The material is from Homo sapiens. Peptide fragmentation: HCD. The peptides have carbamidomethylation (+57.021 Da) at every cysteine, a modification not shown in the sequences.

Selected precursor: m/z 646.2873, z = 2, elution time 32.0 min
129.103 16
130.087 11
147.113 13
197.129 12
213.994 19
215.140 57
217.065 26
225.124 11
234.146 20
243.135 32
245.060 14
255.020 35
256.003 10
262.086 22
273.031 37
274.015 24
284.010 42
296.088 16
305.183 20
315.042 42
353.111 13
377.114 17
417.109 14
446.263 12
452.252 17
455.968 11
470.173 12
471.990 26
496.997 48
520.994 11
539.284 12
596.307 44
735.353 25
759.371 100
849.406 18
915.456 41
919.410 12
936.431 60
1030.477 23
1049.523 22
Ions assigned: 147.11 (y1 +K); 234.15 (y2 +S); 305.18 (y3 +A); 452.25 (y4 +F); 539.28 (y5 +S); 596.31 (y6 +G); 759.37 (y7 +Y); 915.46 (y9 +GV); 262.09 (b2 +M[+15.9949]N); 377.11 (b3 +D); 129.10 (y1-H2O); 130.09 (y1-NH3); 245.06 (b2-NH3); 417.11 (b4-NH3)
Suggested sequence: M[+15.9949]NDGVYGSFASK
Estimated confidence: confident, 99%
Mods: oxidation on M1
Formula: C55H82N14O20S
Calculated mass: 1290.5551 Da
Precursor error: +3.9 ppm
Matched intensity: 36%
Protein match: Antizyme inhibitor 1 (AZIN1, O14977)
Species: Homo sapiens
Observed mass: 1290.560 Da